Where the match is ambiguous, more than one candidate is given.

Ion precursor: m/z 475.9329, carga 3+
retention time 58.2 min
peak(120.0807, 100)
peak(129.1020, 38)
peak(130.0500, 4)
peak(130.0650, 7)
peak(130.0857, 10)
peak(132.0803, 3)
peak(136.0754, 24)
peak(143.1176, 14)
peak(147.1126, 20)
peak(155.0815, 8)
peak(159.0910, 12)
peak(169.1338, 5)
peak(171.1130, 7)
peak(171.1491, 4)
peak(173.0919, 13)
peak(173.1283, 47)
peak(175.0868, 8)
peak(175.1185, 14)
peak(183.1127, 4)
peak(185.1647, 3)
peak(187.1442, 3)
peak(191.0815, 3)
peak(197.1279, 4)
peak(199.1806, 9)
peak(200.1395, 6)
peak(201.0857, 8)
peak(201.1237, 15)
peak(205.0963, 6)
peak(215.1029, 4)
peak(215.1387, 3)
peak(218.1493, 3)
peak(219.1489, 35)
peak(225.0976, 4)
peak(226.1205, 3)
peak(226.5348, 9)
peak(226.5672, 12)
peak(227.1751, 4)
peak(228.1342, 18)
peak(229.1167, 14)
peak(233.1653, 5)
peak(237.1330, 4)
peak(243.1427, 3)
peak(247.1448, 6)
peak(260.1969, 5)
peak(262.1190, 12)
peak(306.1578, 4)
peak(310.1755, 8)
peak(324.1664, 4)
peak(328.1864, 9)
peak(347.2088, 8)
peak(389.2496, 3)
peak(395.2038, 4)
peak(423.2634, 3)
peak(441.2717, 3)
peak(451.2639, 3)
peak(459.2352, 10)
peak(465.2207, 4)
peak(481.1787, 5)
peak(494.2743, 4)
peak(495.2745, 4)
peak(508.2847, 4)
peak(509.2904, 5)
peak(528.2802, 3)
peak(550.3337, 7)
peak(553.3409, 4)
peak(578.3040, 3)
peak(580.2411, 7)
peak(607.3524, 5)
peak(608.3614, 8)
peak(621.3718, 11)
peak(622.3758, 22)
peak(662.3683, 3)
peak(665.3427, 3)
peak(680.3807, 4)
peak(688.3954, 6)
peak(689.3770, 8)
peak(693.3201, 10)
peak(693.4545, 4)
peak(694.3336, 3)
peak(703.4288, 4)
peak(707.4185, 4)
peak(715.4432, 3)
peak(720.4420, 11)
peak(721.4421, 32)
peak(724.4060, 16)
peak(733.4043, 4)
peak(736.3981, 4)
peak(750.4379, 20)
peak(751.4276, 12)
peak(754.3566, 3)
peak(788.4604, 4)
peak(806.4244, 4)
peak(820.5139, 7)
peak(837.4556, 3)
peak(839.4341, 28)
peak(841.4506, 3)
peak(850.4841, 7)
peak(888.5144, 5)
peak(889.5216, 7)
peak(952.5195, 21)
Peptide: VFGGILDGNGHVIK
Chance of being right: 99%
Next best: -
Modifications: none | Explained intensity: 33% | Bond coverage: 7 of 13 | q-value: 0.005 | Protein's organism: Fervidobacterium pennivorans | Neutral mass: 1424.777 Da | Order taken from the database: V1-F2, G3-I5, G8-N9, G10-V12
Interpreted peaks: 147.11 y(1), 260.20 y(2), 553.34 y(5), 724.41 y(7), 839.43 y(8), 952.52 y(9), 247.14 b(2), 129.10 y(1)-H2O, 130.09 y(1)-NH3, 219.15 a(2), 228.13 int GGI, 262.12 int FGG, 120.08 Imm-F

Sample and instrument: The material is from Fervidobacterium pennivorans DSM 9078. Conditions of this sample: strain: DSM 9078; genome: CP003260. The peptides come from proteins digested with trypsin. Spectrometer: Orbitrap Exploris 480.